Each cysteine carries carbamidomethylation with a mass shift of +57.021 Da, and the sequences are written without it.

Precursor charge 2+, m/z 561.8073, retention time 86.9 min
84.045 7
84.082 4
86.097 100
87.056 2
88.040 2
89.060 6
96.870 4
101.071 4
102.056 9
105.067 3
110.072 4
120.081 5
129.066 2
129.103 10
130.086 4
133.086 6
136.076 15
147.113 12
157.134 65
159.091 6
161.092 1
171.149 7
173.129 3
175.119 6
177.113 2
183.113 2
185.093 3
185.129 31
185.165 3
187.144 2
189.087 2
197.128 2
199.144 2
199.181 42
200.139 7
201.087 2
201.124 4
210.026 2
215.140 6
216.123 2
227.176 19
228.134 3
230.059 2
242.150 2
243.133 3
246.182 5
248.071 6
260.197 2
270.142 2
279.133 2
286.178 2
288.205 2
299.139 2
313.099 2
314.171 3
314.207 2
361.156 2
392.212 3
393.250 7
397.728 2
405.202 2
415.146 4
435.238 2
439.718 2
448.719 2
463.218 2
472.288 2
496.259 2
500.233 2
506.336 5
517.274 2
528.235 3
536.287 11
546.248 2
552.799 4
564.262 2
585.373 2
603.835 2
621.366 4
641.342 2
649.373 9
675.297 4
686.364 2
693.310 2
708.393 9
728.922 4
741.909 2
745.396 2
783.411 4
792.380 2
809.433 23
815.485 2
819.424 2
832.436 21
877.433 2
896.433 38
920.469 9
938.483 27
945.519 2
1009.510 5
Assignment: ALETSDLFVK
Probability correct: 99%
Calculated monoisotopic mass: 1121.5968 Da; Error: +2.9 ppm; Explained intensity: 52%; Cleavages seen: 8 of 9; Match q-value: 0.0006; Source protein: RNA polymerase-associated protein CTR9 (CTR9, P89105); Observed mass: 1121.600 Da
Fragment annotation: {"immonium E-18": 84.045, "immonium K-17": 84.082, "immonium L/I": 86.097, "immonium D": 88.040, "immonium E": 102.056, "immonium F": 120.081, "y1-18": 129.103, "y1-17": 130.086, "y1": 147.113, "a2": 157.134, "int TS-28": 161.092, "b2": 185.129, "int TS": 189.087, "int LE-28": 215.140, "int LE": 243.133, "y2": 246.182, "a3": 286.178, "b3": 314.171, "y3": 393.250, "int SDLF": 463.218, "y4": 506.336, "precursor-18^2": 552.799, "y5": 621.366, "y6": 708.393, "y7": 809.433, "b8": 877.433, "y8-18": 920.469, "y8": 938.483}

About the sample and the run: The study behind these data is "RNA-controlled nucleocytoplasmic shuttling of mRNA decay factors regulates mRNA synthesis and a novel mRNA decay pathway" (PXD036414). Material from Saccharomyces cerevisiae was analysed. FLAG-tagged Xrn1 interactome affinity purified from yeast, separated by SDS-PAGE, in-gel trypsin digestion, LC-MS/MS on Q Exactive. Protein digestion was performed with trypsin. Setup: Q Exactive, HCD.